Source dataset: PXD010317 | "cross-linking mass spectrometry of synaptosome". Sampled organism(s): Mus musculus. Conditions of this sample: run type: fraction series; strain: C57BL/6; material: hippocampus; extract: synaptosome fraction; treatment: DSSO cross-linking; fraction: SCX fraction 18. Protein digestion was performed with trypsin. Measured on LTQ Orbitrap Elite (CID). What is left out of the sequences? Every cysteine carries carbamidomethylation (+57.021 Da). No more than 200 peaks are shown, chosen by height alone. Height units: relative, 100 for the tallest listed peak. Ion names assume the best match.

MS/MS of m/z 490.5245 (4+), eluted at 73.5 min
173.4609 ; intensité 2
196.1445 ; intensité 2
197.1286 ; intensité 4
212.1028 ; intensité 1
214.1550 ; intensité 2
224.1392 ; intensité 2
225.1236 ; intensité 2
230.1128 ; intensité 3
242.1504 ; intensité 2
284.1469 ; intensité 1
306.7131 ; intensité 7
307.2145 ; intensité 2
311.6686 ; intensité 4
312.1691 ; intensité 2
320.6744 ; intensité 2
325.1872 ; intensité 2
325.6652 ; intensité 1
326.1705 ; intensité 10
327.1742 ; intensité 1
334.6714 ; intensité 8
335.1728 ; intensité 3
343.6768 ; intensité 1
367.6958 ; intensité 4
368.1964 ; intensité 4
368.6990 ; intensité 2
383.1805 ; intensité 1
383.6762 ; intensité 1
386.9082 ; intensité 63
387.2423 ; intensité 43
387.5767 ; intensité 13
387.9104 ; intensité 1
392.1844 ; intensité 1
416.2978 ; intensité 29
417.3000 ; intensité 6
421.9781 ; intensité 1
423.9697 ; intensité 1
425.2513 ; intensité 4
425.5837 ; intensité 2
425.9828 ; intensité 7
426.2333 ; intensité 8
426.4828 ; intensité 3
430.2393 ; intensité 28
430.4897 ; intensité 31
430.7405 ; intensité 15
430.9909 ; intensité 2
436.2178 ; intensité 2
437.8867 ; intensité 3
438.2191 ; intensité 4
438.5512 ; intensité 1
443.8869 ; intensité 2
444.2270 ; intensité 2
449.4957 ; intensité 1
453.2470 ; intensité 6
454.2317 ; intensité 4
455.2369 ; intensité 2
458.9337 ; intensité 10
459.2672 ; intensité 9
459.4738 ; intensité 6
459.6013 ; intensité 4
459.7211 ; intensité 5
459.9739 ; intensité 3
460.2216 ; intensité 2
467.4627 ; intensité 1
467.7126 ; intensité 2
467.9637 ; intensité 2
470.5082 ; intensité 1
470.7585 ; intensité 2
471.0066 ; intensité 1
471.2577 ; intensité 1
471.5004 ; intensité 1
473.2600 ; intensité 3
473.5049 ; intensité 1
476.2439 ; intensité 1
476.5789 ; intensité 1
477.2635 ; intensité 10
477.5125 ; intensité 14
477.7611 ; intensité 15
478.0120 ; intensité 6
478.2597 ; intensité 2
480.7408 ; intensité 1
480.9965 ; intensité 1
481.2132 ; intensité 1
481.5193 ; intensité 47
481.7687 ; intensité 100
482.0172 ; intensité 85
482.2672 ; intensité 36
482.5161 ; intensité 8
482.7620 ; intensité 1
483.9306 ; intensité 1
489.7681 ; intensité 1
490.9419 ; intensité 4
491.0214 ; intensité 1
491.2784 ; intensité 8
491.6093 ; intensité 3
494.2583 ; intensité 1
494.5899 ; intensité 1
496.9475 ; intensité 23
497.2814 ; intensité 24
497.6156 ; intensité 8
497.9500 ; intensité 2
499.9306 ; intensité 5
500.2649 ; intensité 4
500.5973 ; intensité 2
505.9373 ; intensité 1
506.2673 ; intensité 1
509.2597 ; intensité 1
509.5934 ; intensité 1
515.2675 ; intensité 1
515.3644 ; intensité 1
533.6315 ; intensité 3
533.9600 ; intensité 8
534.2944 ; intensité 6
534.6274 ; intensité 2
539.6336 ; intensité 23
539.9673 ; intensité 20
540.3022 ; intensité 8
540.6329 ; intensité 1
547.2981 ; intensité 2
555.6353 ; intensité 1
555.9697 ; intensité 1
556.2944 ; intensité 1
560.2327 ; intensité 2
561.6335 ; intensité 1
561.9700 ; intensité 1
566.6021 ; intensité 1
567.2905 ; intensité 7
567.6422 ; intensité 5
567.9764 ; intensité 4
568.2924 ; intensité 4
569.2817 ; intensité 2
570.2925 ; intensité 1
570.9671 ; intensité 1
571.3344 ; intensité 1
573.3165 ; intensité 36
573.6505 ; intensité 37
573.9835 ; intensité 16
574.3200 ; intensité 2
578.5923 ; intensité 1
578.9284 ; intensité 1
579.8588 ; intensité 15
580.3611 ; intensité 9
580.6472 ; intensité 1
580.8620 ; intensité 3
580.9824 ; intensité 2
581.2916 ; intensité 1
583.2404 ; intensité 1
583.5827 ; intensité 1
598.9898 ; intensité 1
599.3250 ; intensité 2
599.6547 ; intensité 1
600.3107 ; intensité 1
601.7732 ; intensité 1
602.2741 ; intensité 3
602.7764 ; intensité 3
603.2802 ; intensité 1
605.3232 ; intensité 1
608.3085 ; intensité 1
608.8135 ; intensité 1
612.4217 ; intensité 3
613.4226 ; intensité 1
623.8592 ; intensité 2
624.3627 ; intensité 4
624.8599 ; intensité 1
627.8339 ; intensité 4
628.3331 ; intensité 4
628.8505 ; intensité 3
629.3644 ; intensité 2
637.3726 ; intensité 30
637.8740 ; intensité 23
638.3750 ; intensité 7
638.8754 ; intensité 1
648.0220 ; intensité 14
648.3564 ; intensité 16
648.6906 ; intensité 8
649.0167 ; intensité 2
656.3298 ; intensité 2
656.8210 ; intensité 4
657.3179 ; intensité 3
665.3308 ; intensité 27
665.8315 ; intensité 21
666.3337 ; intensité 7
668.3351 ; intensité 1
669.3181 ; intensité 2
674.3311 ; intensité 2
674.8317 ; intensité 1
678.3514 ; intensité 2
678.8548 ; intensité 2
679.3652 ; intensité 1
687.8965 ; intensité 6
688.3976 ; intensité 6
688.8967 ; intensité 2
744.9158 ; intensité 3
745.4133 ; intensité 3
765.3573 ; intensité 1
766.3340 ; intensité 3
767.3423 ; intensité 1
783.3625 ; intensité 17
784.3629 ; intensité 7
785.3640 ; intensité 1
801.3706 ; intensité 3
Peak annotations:
ion	m/z
y3 +LRK	416.30
y4 +V	515.36
y5 +P	612.42
y5^2	306.71
y9^2	579.86
y9^3	386.91
y10^2 +D	637.37
y10^3	425.25
y11^2 +T	687.90
y11^3	458.93
y12^2 +N	744.92
y12^3	496.95
y13^3 +Q	539.63
y14^3 +T	573.32
y14^4	430.24
b2 +QI	242.15
b7	801.37
b11^2	674.33
b2-H2O	224.14
b2-NH3	225.12
b3-H2O	325.19
b3-NH3	326.17
b4-H2O	453.25
b4-NH3	454.23
b5-H2O	567.29
b6-H2O	668.34
b6-NH3	669.32
b7-H2O	783.36
b10-H2O^2	608.31
b11-H2O^2	665.33
a2	214.16
YRLN internal	547.30
y5^2 isotope	307.21
b3-NH3 isotope	327.17
y9^3 isotope	387.24
y9^3 2nd isotope	387.58
y9^3 3rd isotope	387.91
y3 isotope	417.30
y10^3 isotope	425.58
y14^4 isotope	430.49
y14^4 2nd isotope	430.74
y14^4 3rd isotope	430.99
b4-NH3 isotope	455.24
y11^3 isotope	459.27
y11^3 2nd isotope	459.60
y12^3 isotope	497.28
y12^3 2nd isotope	497.62
y12^3 3rd isotope	497.95
y13^3 isotope	539.97
y13^3 2nd isotope	540.30
y13^3 3rd isotope	540.63
b5-H2O isotope	568.29
y14^3 isotope	573.65
y14^3 2nd isotope	573.98
y14^3 3rd isotope	574.32
y9^2 isotope	580.36
y9^2 2nd isotope	580.86
b10-H2O^2 isotope	608.81
y5 isotope	613.42
y10^2 isotope	637.87
y10^2 2nd isotope	638.38
y10^2 3rd isotope	638.88
b11-H2O^2 isotope	665.83
b11-H2O^2 2nd isotope	666.33
b11^2 isotope	674.83
y11^2 isotope	688.40
y11^2 2nd isotope	688.90
y12^2 isotope	745.41
b7-H2O isotope	784.36
b7-H2O 2nd isotope	785.36
Sequences that fit:
  QITQNTDYRLNPVLRK (firm, 99%)
Modified residues: none | Elemental formula: C85H143N27O26 | Theoretical neutral mass: 1958.0698 Da | Precursor mass error: -0.4 ppm | Cleavages seen: 9 of 15 | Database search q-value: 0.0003 | Source protein: Golgi apparatus protein 1 (Glg1, Q61543) | Protein's organism: Mus musculus | Precursor neutral mass: 1958.069 Da | Order not fixed by the main ion series: Q1-I2, Y8-N11, L14-K16